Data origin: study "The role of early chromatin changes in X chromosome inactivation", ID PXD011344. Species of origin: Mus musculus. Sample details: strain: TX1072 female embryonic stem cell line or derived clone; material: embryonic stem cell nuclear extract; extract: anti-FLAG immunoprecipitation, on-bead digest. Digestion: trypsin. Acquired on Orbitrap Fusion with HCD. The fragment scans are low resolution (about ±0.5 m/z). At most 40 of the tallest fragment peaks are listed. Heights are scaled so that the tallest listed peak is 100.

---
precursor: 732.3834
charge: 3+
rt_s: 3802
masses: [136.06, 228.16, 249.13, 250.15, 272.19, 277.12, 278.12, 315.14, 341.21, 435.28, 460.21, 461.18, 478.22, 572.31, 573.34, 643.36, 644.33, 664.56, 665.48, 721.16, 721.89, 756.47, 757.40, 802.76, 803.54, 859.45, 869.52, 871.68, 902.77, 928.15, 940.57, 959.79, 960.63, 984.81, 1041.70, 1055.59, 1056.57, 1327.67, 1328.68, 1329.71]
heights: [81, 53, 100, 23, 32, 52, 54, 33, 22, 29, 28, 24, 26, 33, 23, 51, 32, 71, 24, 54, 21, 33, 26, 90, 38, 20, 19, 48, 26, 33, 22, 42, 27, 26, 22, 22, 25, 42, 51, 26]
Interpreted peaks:
  272.19 y2
  435.28 y3
  572.31 y4
  643.36 y5
  756.47 y6
  869.52 y7
  940.57 y8
  1055.59 y9
  1327.67 y12
  664.56 y12^2
  721.16 y13^2
  802.76 y14^2
  859.45 y15^2
  902.77 y16^2
  959.79 y17^2
  277.12 b2
  478.22 b4
  460.21 b4-H2O
  871.68 b16-H2O^2
  249.13 a2
  136.06 imm Y
Peptide: IYNSIYIGSQDALIAHYPR with an M+1 precursor
Confidence: 90%
Next best: nothing close
Chemical formula: C101H152N26O29 | Theoretical neutral mass: 2193.1219 Da | Intensity explained: 61% | Order not shown by the fragments: I1-Y2, G8-Q10, P18-R19